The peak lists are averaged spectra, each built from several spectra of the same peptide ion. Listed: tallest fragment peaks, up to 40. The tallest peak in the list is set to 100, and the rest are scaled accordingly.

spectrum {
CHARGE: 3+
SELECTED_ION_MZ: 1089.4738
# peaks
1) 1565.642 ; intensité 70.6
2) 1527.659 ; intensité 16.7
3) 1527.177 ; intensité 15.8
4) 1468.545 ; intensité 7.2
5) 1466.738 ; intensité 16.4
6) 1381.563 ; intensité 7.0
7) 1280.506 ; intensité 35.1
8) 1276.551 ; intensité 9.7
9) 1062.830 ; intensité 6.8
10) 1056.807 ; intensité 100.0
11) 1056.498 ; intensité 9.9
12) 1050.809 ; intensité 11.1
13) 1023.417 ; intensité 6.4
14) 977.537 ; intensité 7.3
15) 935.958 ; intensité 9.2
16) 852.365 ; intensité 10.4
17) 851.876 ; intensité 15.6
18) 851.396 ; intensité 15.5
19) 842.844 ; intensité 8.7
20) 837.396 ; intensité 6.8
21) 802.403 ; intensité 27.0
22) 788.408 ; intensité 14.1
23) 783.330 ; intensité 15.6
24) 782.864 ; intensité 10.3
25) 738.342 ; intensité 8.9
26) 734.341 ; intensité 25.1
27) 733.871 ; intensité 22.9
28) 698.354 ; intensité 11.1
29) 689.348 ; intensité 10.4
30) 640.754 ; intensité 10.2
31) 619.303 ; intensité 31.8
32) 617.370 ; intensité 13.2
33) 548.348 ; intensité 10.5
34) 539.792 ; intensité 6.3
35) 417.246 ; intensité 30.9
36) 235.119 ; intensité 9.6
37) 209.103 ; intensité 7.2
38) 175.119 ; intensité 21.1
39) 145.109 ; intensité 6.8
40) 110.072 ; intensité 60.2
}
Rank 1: [iTRAQ4plex]-MK[iTRAQ4plex]SSS[Phospho]SVTTSEAHPSTPC[Carbamidomethyl]SSDDSDLER
Confidence in the match: 40%
Other possibilities: [iTRAQ4plex]-MK[iTRAQ4plex]SSSS[Phospho]VTTSEAHPSTPC[Carbamidomethyl]SSDDSDLER (30%); [iTRAQ4plex]-MK[iTRAQ4plex]SSSSVT[Phospho]TSEAHPSTPC[Carbamidomethyl]SSDDSDLER (10%); [iTRAQ4plex]-MK[iTRAQ4plex]S[Phospho]SSSVTTSEAHPSTPC[Carbamidomethyl]SSDDSDLER (10%)
The doubt is over which residue is modified.
Protein match: Vasodilator-stimulated phosphoprotein (Vasp, P70460)
Position in protein: 315-341
Species: Mus musculus
Fragment annotation, taking the likeliest candidate:
110.07	imm(H)
145.11	intact tag
175.12	y(1)
209.10	AH internal
235.12	HP internal
417.25	y(3)
539.79	b(8)-H3PO4^2
548.35	b(2)
617.37	b(3)-H2O
619.30	y(5)
640.75	y(11)^2
698.35	b(11)-H3PO4^2
733.87	b(12)-H3PO4^2
734.34	y(6)
738.34	b(11)-H2O^2
782.86	b(12)^2
783.33	y(14)^2
802.40	b(13)-H3PO4^2
842.84	y(15)-H2O^2
851.40	b(13)^2
977.54	b(7)-H3PO4
1023.42	y(9)
1056.81	precursor-H3PO4^3
1280.51	y(11)
1381.56	y(12)
1466.74	b(12)-H3PO4
1565.64	y(14)

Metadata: The sample originates from Mus musculus. The data were collected using HCD fragmentation.